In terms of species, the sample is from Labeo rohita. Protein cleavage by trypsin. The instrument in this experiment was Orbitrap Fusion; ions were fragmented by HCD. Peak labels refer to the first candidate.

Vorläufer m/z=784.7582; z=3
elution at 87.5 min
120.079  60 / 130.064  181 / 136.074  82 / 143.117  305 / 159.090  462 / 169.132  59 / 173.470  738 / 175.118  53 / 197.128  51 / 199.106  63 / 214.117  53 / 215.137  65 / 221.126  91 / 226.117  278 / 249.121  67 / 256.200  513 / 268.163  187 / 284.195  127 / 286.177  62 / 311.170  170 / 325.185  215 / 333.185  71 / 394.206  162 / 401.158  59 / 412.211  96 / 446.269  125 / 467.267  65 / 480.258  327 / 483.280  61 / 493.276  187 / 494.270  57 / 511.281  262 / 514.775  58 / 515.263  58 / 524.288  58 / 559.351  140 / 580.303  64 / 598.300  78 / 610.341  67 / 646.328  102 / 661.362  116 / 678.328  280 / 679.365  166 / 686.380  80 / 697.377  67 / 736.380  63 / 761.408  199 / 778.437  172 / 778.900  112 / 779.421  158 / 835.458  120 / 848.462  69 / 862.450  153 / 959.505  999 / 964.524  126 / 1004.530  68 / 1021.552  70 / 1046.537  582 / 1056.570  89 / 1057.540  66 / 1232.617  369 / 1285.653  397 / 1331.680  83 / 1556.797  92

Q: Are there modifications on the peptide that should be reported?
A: No, nothing to report.

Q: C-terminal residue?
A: That is arginine (R).

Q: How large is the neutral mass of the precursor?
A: 2351.253 Da; that is (m/z − 1.00728) times 3.

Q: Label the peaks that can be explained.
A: 175.12 = y1, 333.19 = y3, 446.27 = y4, 559.35 = y5, 761.41 = y7, 862.45 = y8, 959.51 = y9, 480.26 = y9^2, 1046.54 = y10, 1232.62 = y11, 1331.68 = y12, 1556.80 = y14, 778.90 = y14^2, 286.18 = b3, 697.38 = b7, 1021.55 = b10, 515.26 = y10-NH3^2, 268.16 = b3-H2O, 679.37 = b7-H2O, 778.44 = b8-H2O, 779.42 = b8-NH3, 1004.53 = b10-NH3, 169.13 = int(VP-CO), 197.13 = int(VP), 199.11 = int(PT), 214.12 = int(VN), 226.12 = int(PQ), 311.17 = int(PVN), 325.19 = int(VPQ), 511.28 = int(PVNTV), 159.09 = imm(W)

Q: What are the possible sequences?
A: VSVPVNTVPQVWSPTSDIIASR
ID confidence: confident, 99%
Also possible: none in contention

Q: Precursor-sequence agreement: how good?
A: m/z (calc) = 784.7568; error = +1.8 ppm.

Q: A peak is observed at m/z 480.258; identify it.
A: m/z 480.258 corresponds to y9^2, i.e. the last 9 residues (PTSDIIASR), charge 2+.

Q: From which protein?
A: Synaptopodin-2 (H4Q32_005278, A0ABQ8N0C9), residues 145 to 166 (not unique: other genes encoding it, 1).

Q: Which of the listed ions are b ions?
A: b3, b7 and b10.